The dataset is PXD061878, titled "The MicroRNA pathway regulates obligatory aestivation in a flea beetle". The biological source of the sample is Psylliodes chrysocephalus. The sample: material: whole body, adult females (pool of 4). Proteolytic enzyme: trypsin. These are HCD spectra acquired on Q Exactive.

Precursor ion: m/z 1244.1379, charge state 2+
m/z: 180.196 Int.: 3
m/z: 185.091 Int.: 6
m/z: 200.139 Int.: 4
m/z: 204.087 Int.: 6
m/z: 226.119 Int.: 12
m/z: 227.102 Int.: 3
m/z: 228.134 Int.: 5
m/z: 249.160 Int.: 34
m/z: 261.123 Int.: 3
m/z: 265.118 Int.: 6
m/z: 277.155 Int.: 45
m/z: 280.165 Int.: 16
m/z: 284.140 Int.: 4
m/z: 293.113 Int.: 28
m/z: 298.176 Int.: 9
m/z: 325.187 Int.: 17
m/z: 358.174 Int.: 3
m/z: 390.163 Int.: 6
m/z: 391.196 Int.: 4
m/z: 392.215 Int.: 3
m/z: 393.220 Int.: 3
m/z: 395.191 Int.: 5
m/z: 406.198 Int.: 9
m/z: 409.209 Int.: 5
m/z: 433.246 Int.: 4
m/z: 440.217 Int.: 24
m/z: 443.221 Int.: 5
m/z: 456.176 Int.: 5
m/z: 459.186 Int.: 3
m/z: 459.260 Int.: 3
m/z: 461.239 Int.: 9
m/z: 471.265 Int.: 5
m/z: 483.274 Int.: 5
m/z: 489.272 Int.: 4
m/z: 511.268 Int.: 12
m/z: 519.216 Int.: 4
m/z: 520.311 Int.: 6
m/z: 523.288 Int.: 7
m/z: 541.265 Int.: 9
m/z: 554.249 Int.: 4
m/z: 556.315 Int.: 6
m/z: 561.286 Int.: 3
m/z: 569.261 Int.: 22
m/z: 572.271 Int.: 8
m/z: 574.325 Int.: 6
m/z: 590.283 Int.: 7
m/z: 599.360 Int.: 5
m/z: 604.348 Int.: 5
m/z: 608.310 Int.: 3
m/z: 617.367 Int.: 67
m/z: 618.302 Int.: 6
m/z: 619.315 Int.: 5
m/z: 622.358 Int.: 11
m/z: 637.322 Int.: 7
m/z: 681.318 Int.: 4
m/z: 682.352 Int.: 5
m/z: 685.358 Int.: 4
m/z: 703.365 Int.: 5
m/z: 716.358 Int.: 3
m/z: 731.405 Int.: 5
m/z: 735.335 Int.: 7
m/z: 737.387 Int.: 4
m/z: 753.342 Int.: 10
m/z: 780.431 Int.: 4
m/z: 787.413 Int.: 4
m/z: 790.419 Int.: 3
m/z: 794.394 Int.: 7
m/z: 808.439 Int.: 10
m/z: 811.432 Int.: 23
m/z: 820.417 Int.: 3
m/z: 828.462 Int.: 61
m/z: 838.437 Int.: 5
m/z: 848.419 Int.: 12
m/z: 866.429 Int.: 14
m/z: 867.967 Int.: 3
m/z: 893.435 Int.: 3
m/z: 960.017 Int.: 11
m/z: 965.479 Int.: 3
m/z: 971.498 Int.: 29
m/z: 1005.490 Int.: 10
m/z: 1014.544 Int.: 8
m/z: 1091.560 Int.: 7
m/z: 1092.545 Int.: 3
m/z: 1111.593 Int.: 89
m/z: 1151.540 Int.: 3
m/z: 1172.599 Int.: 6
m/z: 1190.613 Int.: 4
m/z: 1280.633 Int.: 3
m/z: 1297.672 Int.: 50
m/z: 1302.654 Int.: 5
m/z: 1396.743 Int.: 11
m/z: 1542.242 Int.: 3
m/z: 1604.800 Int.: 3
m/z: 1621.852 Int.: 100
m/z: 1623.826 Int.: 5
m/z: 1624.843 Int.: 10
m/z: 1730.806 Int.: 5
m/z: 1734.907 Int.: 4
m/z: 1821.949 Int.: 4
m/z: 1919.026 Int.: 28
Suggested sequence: YIYEPSLPQVWPWPNPPYIK
Posterior probability: 0.99
Monoisotopic mass: 2486.2675 Da
Share of listed intensity explained: 75%
Bonds covered: 14 of 19
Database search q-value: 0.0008
Taxon: Psylliodes chrysocephalus
Precursor neutral mass: 2486.261 Da
Termini: one end was not made by the enzyme
Order not shown by the fragments: Y1-I2, P8-Q9, P17-K20
Explained peaks: 1621.852 -> y13, 1111.593 -> y9, 617.367 -> y5, 828.462 -> y7, 1297.672 -> y10, 277.155 -> b2, 249.160 -> a2, 1919.026 -> y16, 293.113 -> internal YE, 440.217 -> b3, 811.432 -> y13++, 569.261 -> b4, 325.187 -> internal PQV, 280.165 -> internal PSL-H2O, 866.429 -> b7, 226.119 -> internal PQ, 511.268 -> internal PQVW, 848.419 -> b7-H2O, 1396.743 -> y11, 622.358 -> internal PSLPQV, 960.017 -> y16++, 753.342 -> b6, 541.265 -> a4, 298.176 -> internal PSL, 406.198 -> internal IYE, 1014.544 -> y8, 735.335 -> b6-H2O, 794.394 -> internal PQVWPW, 523.288 -> internal PSLPQ, 265.118 -> internal YE-CO, 185.091 -> internal PS, 520.311 -> y4, 390.163 -> internal YEP, 1172.599 -> b10-H2O, 682.352 -> internal PNPPYI, 731.405 -> y6, 228.134 -> internal QV, 838.437 -> a7, 284.140 -> internal WP, 1190.613 -> b10, 200.139 -> internal QV-CO, 1821.949 -> y15, 1604.800 -> y13-NH3, 227.102 -> internal EP, 867.967 -> y14++, 261.123 -> internal PY, 1280.633 -> y10-NH3, 358.174 -> internal PPY